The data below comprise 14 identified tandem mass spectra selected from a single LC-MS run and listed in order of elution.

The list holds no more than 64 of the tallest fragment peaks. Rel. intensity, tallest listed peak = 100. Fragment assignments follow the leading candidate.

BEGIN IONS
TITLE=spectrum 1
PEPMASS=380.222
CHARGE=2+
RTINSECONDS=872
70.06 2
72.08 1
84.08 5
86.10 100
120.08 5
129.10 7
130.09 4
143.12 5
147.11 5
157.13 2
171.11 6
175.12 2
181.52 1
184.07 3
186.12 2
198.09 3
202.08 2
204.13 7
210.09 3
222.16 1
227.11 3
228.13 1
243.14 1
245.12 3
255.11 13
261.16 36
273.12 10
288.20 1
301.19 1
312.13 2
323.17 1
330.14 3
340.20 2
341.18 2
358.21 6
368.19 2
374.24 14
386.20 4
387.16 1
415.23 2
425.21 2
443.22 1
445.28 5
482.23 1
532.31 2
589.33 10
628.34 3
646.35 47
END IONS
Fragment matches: imm. K-NH3 at 84.08; imm. L/I at 86.10; y1-H2O at 129.10; y1-NH3 at 130.09; a2 at 143.12; y1 at 147.11; b2 at 171.11; GGS-H2O internal at 184.07; y2-H2O at 186.12; GGS internal at 202.08; y2 at 204.13; b3 at 228.13; y3-H2O at 243.14; y3 at 261.16; GGSA internal at 273.12; a5 at 358.21; b5-H2O at 368.19; y4 at 374.24; b5 at 386.20; y5 at 445.28; y6 at 532.31; y7 at 589.33; y8-H2O at 628.34; y8 at 646.35
Plausible peptides:
1) IGGSAIGGK (prob. 99%)
PTMs: none
Formula: C32H58N10O11
Intensity explained: 83%
Organism: Pisum sativum

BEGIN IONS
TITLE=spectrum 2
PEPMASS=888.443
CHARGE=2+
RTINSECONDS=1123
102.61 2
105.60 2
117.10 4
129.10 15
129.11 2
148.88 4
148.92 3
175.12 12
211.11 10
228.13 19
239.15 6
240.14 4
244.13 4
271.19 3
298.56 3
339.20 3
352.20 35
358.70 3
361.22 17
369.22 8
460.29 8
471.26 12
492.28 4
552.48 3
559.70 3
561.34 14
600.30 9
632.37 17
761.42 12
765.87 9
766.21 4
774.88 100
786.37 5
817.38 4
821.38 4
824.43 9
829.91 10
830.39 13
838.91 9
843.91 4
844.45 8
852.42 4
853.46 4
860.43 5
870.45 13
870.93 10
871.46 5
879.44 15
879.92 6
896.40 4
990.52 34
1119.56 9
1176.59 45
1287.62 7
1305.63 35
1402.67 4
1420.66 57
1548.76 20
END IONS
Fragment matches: y1 at 175.12; b2-NH3 at 211.11; b2 at 228.13; KD internal at 244.13; b3-NH3 at 339.20; y3 at 361.22; y4 at 460.29; b4 at 471.26; y5 at 561.34; b5 at 600.30; y6 at 632.37; y7 at 761.42; y14-H2O 2+ at 765.87; y14 2+ at 774.88; b7 at 786.37; y15-H2O 2+ at 829.91; y15-NH3 2+ at 830.39; y15 2+ at 838.91; y8-H2O at 871.46; precursor-H2O 2+ at 879.44; precursor-NH3 2+ at 879.92; y9 at 990.52; y10 at 1119.56; y11 at 1176.59; y12-H2O at 1287.62; y12 at 1305.63; y13 at 1420.66; y14 at 1548.76
Plausible peptides:
1) VQKDEGETQEATVSVR (prob. 99%)
PTMs: none
Formula: C72H122N22O30
Intensity explained: 74%
Organism: Pisum sativum

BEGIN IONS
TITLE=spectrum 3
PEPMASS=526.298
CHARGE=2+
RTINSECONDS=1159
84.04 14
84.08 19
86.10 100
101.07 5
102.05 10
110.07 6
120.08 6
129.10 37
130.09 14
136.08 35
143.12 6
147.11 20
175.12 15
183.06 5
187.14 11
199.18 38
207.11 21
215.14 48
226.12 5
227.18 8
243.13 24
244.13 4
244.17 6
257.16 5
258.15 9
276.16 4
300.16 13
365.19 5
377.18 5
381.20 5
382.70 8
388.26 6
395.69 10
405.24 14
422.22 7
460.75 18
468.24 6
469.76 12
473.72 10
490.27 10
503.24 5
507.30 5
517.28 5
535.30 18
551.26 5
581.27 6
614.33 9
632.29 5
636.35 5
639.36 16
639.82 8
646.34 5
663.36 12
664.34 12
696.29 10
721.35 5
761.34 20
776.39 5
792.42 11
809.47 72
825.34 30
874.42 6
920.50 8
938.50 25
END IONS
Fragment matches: imm. E-H2O at 84.04; imm. K-NH3 at 84.08; imm. L/I at 86.10; imm. Q at 101.07; imm. E at 102.05; imm. H at 110.07; y1-H2O at 129.10; y1-NH3 at 130.09; y1 at 147.11; a2 at 215.14; b2 at 243.13; y2-H2O at 257.16; y2-NH3 at 258.15; b3 at 300.16; INH internal at 365.19; y3 at 388.26; y7 2+ at 405.24; GINH internal at 422.22; y8-H2O 2+ at 460.75; y8 2+ at 469.76; y4-H2O at 507.30; y5 at 639.36; b6-H2O at 646.34; b6 at 664.34; y7 at 809.47; y8-H2O at 920.50; y8 at 938.50
Plausible peptides:
1) IEGINHLQK (prob. 99%)
PTMs: none
Formula: C46H78N14O14
Intensity explained: 58%
Organism: Pisum sativum

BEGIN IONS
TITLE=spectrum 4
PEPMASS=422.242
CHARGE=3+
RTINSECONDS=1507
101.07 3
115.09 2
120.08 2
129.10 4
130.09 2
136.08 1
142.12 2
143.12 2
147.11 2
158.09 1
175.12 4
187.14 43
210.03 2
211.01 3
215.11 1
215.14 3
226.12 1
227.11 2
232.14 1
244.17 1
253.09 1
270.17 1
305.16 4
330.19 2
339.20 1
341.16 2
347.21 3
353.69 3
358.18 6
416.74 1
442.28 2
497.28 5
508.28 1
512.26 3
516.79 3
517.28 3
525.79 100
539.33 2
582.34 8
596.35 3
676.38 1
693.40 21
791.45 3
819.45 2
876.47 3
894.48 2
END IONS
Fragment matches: y1-NH3 at 158.09; y1 at 175.12; a2 at 187.14; y2-NH3 at 215.11; b2 at 215.14; y2 at 232.14; a3 at 244.17; y5 2+ at 270.17; y7 2+ at 347.21; GGSR internal at 358.18; y8-NH3 2+ at 416.74; y4 at 442.28; y10 2+ at 497.28; y11-H2O 2+ at 516.79; y11-NH3 2+ at 517.28; y11 2+ at 525.79; y5 at 539.33; y12 2+ at 582.34; y6 at 596.35; y7-NH3 at 676.38; y7 at 693.40
Plausible peptides:
1) TLGGSRPGPPIGR (prob. 99%)
PTMs: none
Formula: C54H93N19O16
Intensity explained: 80%
Organism: Pisum sativum

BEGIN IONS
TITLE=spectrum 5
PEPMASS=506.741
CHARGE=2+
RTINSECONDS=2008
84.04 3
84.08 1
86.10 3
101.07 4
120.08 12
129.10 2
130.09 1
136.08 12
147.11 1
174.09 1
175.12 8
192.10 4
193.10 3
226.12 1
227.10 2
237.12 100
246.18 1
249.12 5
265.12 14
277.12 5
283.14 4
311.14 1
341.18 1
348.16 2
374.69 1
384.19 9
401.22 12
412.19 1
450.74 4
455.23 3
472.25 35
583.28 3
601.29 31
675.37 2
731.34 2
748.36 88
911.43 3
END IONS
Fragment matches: imm. E-H2O at 84.04; imm. F at 120.08; imm. Y at 136.08; y1 at 175.12; PE internal at 227.10; a2 at 237.12; FE-CO internal at 249.12; b2 at 265.12; FE internal at 277.12; YF-CO internal at 283.14; YF internal at 311.14; FEA internal at 348.16; y6 2+ at 374.69; a3 at 384.19; y3 at 401.22; b3 at 412.19; y4-NH3 at 455.23; y4 at 472.25; y5-H2O at 583.28; y5 at 601.29; y6-NH3 at 731.34; y6 at 748.36; y7 at 911.43
Plausible peptides:
1) TYFEAPER (prob. 99%)
PTMs: none
Formula: C46H65N11O15
Intensity explained: 92%

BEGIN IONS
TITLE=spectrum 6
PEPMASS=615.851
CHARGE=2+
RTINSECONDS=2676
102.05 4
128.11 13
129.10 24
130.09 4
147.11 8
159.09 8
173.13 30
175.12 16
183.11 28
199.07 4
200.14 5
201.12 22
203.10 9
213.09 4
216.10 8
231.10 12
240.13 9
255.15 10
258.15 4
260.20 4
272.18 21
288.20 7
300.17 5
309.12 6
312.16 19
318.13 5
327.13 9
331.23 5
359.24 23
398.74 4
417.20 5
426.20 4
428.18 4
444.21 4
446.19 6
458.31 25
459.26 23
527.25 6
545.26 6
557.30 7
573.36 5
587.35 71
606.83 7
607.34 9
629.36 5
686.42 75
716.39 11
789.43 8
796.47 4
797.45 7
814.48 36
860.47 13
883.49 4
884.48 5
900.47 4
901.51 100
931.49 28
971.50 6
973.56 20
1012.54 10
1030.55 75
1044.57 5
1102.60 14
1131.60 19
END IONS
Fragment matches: imm. E at 102.05; y1-H2O at 129.10; y1-NH3 at 130.09; y1 at 147.11; b2-H2O at 240.13; b2 at 258.15; y2 at 260.20; y3 at 331.23; y5 at 573.36; precursor-NH3 2+ at 607.34; y7 at 789.43; y8 at 860.47; b8 at 900.47; b9 at 971.50; y9 at 973.56; y10 at 1102.60
Plausible peptides:
1) KELATDIEALK (prob. 90%)
PTMs: none
Formula: C54H95N13O19
Intensity explained: 15%
Organism: Pisum sativum
Probable second peptide in the scan: VTESQVEVAIR (2+), giving y1 at 175.12; b2 at 201.12; y2 at 288.20; y3 at 359.24; b4 at 417.20; y4 at 458.31; b5 at 545.26; y5 at 587.35; y6 at 686.42; y7 at 814.48; y8 at 901.51; y9 at 1030.55; y10 at 1131.60

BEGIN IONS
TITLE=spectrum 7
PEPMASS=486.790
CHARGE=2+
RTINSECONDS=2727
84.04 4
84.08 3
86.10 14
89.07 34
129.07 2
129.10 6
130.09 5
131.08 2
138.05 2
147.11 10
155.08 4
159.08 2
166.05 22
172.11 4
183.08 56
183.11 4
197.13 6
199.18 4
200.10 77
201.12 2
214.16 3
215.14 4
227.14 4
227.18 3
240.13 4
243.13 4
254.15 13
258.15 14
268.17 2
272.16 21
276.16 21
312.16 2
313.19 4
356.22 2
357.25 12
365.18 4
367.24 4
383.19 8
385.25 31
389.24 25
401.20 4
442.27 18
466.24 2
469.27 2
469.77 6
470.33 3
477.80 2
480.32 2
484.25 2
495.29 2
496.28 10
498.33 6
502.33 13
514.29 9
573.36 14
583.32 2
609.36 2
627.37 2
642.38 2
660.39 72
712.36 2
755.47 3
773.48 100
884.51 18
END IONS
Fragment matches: imm. E-H2O at 84.04; imm. K-NH3 at 84.08; imm. L/I at 86.10; y1-H2O at 129.10; y1-NH3 at 130.09; SA-CO internal at 131.08; y1 at 147.11; SA internal at 159.08; a2 at 172.11; b2-NH3 at 183.08; IS-H2O internal at 183.11; LI-CO internal at 199.18; b2 at 200.10; IS internal at 201.12; IE-CO internal at 215.14; LI internal at 227.18; IE internal at 243.13; ISA-H2O internal at 254.15; y2-H2O at 258.15; ISA internal at 272.16; y2 at 276.16; b3 at 313.19; LIE internal at 356.22; b4-NH3 at 383.19; ISAL internal at 385.25; y3 at 389.24; y8-H2O 2+ at 442.27; y4 at 502.33; y5 at 573.36; y6-H2O at 642.38; y6 at 660.39; y7-H2O at 755.47; y7 at 773.48; y8-NH3 at 884.51
Plausible peptides:
1) AQISALIEK (prob. 99%)
PTMs: none
Formula: C43H77N11O14
Intensity explained: 78%

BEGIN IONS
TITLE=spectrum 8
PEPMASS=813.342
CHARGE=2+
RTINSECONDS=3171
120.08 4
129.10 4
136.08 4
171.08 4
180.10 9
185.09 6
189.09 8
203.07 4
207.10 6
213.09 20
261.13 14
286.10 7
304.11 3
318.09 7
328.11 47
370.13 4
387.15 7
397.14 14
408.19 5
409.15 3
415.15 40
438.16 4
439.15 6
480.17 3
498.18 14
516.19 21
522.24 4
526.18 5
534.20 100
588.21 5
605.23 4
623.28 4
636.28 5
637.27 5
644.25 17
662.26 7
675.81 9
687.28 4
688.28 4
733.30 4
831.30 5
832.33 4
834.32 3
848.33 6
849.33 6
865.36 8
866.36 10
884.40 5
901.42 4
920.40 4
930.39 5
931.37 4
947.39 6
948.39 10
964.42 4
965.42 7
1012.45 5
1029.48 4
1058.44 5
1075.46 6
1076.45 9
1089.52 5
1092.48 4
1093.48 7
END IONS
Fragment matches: imm. F at 120.08; y2-H2O at 189.09; y2 at 207.10; b2 at 261.13; y3-H2O at 304.11; DDS internal at 318.09; PDD internal at 328.11; b3 at 408.19; PDDS internal at 415.15; y5-H2O at 516.19; b4 at 522.24; y5 at 534.20; b5 at 636.28; y6-H2O at 644.25; y6 at 662.26; b6-NH3 at 733.30; b7-NH3 at 848.33; b7-NH3 isotope at 849.33; b7 at 865.36; b8-NH3 at 947.39; b8 at 964.42; b9-NH3 at 1075.46; b9 at 1092.48
Plausible peptides:
1) IM(+15.99)FNNNDVQPDDST (prob. 99%)
PTMs: oxidation on M2
Formula: C66H100N18O28S
Intensity explained: 57%
Organism: Pisum sativum

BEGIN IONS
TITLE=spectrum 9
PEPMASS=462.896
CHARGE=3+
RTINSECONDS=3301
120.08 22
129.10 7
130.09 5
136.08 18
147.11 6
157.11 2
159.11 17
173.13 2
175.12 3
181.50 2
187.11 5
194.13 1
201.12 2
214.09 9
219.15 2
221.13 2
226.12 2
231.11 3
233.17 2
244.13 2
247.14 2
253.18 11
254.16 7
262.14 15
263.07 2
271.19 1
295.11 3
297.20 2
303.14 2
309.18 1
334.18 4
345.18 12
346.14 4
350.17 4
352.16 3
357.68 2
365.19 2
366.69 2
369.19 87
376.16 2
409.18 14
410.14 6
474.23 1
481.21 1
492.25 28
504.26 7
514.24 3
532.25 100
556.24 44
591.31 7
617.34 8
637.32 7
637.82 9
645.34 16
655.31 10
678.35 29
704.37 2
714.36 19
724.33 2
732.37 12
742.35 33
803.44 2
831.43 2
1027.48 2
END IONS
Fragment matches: imm. F at 120.08; y1-H2O at 129.10; y1-NH3 at 130.09; imm. Y at 136.08; y1 at 147.11; SV-CO internal at 159.11; IS-CO internal at 173.13; SV internal at 187.11; IS internal at 201.12; VF-CO internal at 219.15; y2-H2O at 244.13; VF internal at 247.14; b2 at 254.16; y2 at 262.14; M(+15.99)D internal at 263.07; FM(+15.99) internal at 295.11; SVF internal at 334.18; y3-CH4SO at 345.18; b3-NH3 at 352.16; b6-H2O 2+ at 357.68; b6 2+ at 366.69; b3 at 369.19; y3 at 409.18; FM(+15.99)D internal at 410.14; SVFM(+15.99) internal at 481.21; y4-CH4SO at 492.25; a4 at 504.26; b4-H2O at 514.24; b4 at 532.25; y4 at 556.24; y5-CH4SO at 591.31; a5 at 617.34; b5 at 645.34; y5 at 655.31; y6-CH4SO at 678.35; a6 at 704.37; b6-H2O at 714.36; y6-H2O at 724.33; b6 at 732.37; y6 at 742.35; a7 at 803.44; b7 at 831.43
Plausible peptides:
1) RPDYISVFM(+15.99)DK (prob. 99%)
PTMs: oxidation on M9
Formula: C62H95N15O19S
Intensity explained: 89%
Organism: Pisum sativum

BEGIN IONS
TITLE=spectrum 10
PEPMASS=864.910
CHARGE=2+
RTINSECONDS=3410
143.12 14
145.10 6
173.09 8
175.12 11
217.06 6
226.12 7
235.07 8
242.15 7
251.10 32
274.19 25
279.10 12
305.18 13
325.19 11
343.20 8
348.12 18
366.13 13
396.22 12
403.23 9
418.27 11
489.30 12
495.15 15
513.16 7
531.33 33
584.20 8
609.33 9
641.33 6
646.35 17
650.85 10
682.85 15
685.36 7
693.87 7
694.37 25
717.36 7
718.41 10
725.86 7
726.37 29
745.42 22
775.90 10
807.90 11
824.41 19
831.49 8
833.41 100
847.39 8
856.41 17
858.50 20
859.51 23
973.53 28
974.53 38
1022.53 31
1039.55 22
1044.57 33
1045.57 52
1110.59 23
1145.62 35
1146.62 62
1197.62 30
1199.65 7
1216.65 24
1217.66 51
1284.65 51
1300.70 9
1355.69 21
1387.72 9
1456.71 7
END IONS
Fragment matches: y1 at 175.12; a2 at 251.10; y2 at 274.19; b2 at 279.10; VDK internal at 343.20; b3-H2O at 348.12; b3 at 366.13; y3 at 403.23; b4-H2O at 495.15; b4 at 513.16; y4 at 531.33; b5 at 584.20; y5 at 646.35; y13-CH4SO 2+ at 693.87; y13 2+ at 725.86; y6 at 745.42; y7 at 858.50; y8 at 973.53; y9 at 1044.57; y10 at 1145.62; y11 at 1216.65
Plausible peptides:
1) DYSM(+15.99)ATADIVDKEVR (prob. 99%)
PTMs: oxidation on M4
Formula: C72H117N19O28S
Intensity explained: 31%
Organism: Pisum sativum

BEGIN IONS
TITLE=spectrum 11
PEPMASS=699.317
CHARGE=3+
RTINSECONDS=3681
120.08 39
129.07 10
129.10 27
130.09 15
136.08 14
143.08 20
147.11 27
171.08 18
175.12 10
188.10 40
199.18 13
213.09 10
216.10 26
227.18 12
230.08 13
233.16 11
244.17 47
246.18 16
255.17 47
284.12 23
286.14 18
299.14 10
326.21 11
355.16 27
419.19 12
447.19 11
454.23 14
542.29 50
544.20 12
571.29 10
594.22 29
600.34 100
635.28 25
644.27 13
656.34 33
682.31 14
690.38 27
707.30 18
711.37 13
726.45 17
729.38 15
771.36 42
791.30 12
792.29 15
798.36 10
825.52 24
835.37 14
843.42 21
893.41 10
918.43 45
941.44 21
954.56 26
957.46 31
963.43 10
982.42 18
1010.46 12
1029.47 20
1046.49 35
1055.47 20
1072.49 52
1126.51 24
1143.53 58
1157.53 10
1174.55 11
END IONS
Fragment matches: imm. F at 120.08; y1-H2O at 129.10; y1-NH3 at 130.09; imm. Y at 136.08; y1 at 147.11; a2 at 188.10; b2 at 216.10; y2 at 244.17; PDA internal at 284.12; NPS internal at 299.14; PDAY internal at 447.19; y5 at 542.29; PDAYM(+15.99) internal at 594.22; y6 at 656.34; PDAYM(+15.99)L internal at 707.30; y7 at 771.36; b7-H2O at 791.30; b7-NH3 at 792.29; y8 at 918.43; y9-NH3 at 1029.47; y9 at 1046.49; y10-NH3 at 1157.53; y10 at 1174.55
Plausible peptides:
1) NTPDAYM(+15.99)LQQFDNPSNPK (prob. 99%)
PTMs: oxidation on M7
Formula: C90H134N24O32S
Intensity explained: 41%
Organism: Pisum sativum

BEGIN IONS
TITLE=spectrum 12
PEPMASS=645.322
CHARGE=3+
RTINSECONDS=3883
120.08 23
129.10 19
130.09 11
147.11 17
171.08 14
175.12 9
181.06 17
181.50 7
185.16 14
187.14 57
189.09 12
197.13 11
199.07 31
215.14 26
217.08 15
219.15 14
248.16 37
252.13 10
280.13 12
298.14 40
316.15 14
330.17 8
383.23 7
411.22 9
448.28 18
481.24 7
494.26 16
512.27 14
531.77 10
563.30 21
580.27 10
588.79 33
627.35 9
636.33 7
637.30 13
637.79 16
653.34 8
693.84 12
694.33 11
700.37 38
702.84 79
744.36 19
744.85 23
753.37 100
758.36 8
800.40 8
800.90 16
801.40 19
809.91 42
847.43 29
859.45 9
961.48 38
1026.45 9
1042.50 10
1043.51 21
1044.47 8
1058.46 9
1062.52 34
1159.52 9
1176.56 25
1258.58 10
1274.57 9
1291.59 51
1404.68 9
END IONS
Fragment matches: imm. F at 120.08; y1-H2O at 129.10; y1-NH3 at 130.09; y1 at 147.11; LT-CO internal at 187.14; a2 at 189.09; LT-H2O internal at 197.13; b2-H2O at 199.07; LT internal at 215.14; b2 at 217.08; y2 at 248.16; b3-H2O at 298.14; b3 at 316.15; TLD internal at 330.17; b4-H2O at 411.22; y4 at 448.28; y8 2+ at 481.24; b5-H2O at 512.27; y9 2+ at 531.77; y5 at 563.30; y10-NH3 2+ at 580.27; y10 2+ at 588.79; y11-H2O 2+ at 637.30; y11-NH3 2+ at 637.79; y12-H2O 2+ at 693.84; y12-NH3 2+ at 694.33; y6 at 700.37; y12 2+ at 702.84; y13-H2O 2+ at 744.36; y13-NH3 2+ at 744.85; y13 2+ at 753.37; y14-H2O 2+ at 800.90; y14-NH3 2+ at 801.40; y14 2+ at 809.91; y7 at 847.43; y15 2+ at 859.45; y8 at 961.48; y9 at 1062.52; y10 at 1176.56; y11-NH3 at 1274.57; y11 at 1291.59; y12 at 1404.68
Plausible peptides:
1) ESVLTLDNTNFHDTVTK (prob. 99%)
PTMs: none
Formula: C83H132N22O31
Intensity explained: 81%
Organism: Pisum sativum

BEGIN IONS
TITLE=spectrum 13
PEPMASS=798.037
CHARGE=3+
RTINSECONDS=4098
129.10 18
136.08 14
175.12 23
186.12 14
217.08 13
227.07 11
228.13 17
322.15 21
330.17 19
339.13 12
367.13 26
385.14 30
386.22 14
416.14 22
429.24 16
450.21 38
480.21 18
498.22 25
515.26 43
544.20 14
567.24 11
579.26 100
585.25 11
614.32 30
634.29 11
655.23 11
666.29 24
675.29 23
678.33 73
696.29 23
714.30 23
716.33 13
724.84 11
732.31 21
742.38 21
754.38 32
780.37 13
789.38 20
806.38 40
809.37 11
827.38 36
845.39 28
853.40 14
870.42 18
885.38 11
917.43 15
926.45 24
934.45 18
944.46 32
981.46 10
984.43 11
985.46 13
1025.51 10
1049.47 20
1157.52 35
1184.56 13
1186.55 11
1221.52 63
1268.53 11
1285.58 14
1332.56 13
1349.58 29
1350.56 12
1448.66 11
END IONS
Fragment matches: y1 at 175.12; a2 at 217.08; b2-H2O at 227.07; VQ internal at 228.13; y2 at 322.15; LSE internal at 330.17; b4-H2O at 385.14; y3-CH4SO at 386.22; QGDD internal at 416.14; SEIV internal at 429.24; y3 at 450.21; b5-H2O at 498.22; y4-CH4SO at 515.26; y4 at 579.26; b6-H2O at 585.25; y5-CH4SO at 614.32; y11-H2O 2+ at 666.29; y11 2+ at 675.29; y5 at 678.33; b7-H2O at 714.30; b7 at 732.31; y6-CH4SO at 742.38; y6 at 806.38; b8-H2O at 827.38; b8 at 845.39; y7-NH3 at 917.43; b9-H2O at 926.45; y7 at 934.45; b9 at 944.46; b10-H2O at 1025.51; y8 at 1049.47; y10-CH4SO at 1157.52; y10 at 1221.52; y11-CH4SO at 1285.58; y11-NH3 at 1332.56; y11 at 1349.58; y12 at 1448.66
Plausible peptides:
1) EDGTLSEIVVQGDDQQVEQM(+15.99)R (prob. 99%)
PTMs: oxidation on M20
Formula: C96H158N28O41S
Intensity explained: 72%
Organism: Pisum sativum

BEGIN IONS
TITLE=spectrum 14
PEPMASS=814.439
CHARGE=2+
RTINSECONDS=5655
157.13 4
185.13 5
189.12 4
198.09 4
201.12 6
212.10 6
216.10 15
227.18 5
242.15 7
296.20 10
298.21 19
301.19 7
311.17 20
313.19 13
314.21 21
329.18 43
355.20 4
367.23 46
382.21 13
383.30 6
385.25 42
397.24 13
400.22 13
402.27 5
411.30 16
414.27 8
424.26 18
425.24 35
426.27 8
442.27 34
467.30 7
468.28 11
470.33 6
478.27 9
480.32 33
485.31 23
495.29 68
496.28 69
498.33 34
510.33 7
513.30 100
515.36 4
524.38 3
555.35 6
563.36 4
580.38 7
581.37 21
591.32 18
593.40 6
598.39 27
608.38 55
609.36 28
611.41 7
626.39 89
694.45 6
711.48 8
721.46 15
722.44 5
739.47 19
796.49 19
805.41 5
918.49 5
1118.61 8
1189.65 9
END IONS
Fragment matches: y2-NH3 at 201.12; b2 at 212.10; y5 at 591.32; y7 at 805.41; y8 at 918.49; y10 at 1118.61; y11 at 1189.65
Plausible peptides:
1) NPNLASLIVDPEFAK (prob. 90%)
PTMs: none
Formula: C74H118N18O23
Intensity explained: 5%
Organism: Pisum sativum

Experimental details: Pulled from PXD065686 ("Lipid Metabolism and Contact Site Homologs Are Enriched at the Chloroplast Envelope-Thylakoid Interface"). The sample comes from Lathyrus oleraceus. Proteins were proteolysed with trypsin. MS/MS acquired on Orbitrap Eclipse.